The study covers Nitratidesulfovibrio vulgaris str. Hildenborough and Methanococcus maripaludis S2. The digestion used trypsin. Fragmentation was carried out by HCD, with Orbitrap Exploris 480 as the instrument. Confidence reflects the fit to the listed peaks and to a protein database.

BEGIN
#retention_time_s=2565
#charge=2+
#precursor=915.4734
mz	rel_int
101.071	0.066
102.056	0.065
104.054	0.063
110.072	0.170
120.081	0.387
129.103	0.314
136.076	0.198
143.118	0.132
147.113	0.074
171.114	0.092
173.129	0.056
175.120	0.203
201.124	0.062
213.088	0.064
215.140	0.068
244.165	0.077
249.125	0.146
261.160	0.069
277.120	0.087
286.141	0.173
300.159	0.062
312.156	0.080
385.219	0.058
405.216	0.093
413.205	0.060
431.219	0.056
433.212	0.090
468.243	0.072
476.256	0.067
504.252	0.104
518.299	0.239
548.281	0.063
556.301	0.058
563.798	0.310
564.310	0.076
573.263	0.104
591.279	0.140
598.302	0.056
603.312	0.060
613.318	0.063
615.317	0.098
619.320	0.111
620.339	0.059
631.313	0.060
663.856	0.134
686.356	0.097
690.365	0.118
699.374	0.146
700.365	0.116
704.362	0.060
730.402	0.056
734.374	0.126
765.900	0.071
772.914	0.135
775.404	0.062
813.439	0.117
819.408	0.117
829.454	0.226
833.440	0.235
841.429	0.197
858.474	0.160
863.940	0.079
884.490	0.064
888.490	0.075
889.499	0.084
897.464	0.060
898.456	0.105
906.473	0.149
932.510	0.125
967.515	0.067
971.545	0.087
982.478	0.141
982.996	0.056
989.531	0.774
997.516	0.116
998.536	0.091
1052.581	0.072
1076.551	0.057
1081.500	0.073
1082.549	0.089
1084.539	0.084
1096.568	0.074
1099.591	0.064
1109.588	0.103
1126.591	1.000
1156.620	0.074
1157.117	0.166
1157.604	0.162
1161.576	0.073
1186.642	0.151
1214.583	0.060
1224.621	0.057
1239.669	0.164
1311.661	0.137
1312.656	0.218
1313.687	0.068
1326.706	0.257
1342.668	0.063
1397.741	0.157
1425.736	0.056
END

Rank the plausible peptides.
GDLFASIHGVVTDITER
Estimated confidence: highly likely, 90%
Runners-up: none in contention

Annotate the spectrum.
ion	m/z
imm(E)	102.06
imm(H)	110.07
imm(F)	120.08
int. SI-CO	173.13
y1	175.12
int. SI	201.12
int. IT	215.14
int. LF	261.16
b3	286.14
y3	405.22
int. TDIT	431.22
b4	433.21
a5	476.26
b5	504.25
y4	518.30
y10^2+	563.80
b6-H2O	573.26
b6	591.28
y5-H2O	615.32
y11^2+	620.34
y12^2+	663.86
b7-H2O	686.36
y13-H2O^2+	690.37
y13^2+	699.37
b7	704.36
y6	734.37
y14^2+	772.91
b16-H2O^2+	819.41
y15^2+	829.45
y7	833.44
b8	841.43
b9	898.46
prec-H2O^2+	906.47
y8	932.51
y9	989.53
b10	997.52
b11	1096.57
y10	1126.59
y11	1239.67
b13	1312.66
y12	1326.71
y13	1397.74
b14	1425.74
Probably co-isolated: EFFGTSQLSQFMDQTNALSEVTHK (3+), giving y1 147.11, b2 277.12, y3 385.22, y6 700.37, y8 884.49, y9 998.54, y12 1342.67